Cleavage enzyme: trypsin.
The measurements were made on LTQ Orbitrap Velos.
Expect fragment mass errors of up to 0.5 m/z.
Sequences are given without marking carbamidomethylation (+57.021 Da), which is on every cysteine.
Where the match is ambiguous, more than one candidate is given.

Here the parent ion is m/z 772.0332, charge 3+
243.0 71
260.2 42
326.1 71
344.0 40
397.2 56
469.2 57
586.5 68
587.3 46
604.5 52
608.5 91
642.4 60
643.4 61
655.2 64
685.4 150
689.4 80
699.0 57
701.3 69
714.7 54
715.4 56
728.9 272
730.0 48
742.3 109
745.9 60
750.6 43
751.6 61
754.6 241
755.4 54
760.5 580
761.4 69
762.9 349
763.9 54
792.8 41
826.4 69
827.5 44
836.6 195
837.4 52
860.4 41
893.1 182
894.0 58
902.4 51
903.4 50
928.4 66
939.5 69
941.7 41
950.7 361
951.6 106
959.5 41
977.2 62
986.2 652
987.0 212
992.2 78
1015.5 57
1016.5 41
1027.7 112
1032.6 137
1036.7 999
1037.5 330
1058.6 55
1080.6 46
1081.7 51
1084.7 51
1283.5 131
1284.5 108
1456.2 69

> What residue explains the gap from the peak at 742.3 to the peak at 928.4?
The step is 186.1; tryptophan (W) has residue mass 186.1 and matches it.

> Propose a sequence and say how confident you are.
NQTADLSKPGSAESWSWHNAK - firm

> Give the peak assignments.
m/z 243.0: b2
m/z 326.1: b3-H2O
m/z 344.0: b3
m/z 397.2: b4-H2O
m/z 469.2: y4
m/z 608.5: y10++
m/z 643.4: b6
m/z 728.9: y13++
m/z 742.3: y6
m/z 836.6: y15++
m/z 893.1: y16++
m/z 928.4: y7
m/z 950.7: y17++
m/z 986.2: y18++
m/z 992.2: b18++
m/z 1015.5: y8
m/z 1016.5: y8 M+1
m/z 1027.7: y19-H2O++
m/z 1036.7: y19++
m/z 1084.7: b20++

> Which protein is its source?
Lengsin (Lgsn, Q7TT51), residues 59 to 79.

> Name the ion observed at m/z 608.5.
The signal at m/z 608.5 is annotated y10++: the last 10 residues (AESWSWHNAK), charge 2+.

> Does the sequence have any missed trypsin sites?
Count: 0.

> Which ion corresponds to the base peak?
m/z 1036.7 = y19++; the last 19 residues (TADLSKPGSAESWSWHNAK), charge 2+.